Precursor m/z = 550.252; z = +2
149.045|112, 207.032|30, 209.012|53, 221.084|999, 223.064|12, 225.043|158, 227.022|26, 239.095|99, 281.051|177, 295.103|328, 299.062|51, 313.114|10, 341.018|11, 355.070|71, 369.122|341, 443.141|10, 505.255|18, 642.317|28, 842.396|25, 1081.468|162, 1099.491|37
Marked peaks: 505.26: y4, 642.32: y5, 842.40: y7, 1099.49: parent
Sequence: QEAEHQRAM
Certainty: very likely
PTMs: none
Calculated monoisotopic mass: 1098.4876 Da
Matched intensity: 4%
Cleavages seen: 3 of 8
Neutral mass: 1098.489 Da
Residues the ladder does not order: Q1-E2, A3-E4, Q6-M9

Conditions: The analysed material came from Homo sapiens. The sample: material: primary tumor tissue (rectum); clinical group: rectum adenocarcinoma; extract: HLA class I peptides (W6/32 immunoprecipitation). Enzyme field: none; sample not digested. The spectra were recorded on Orbitrap Ascend.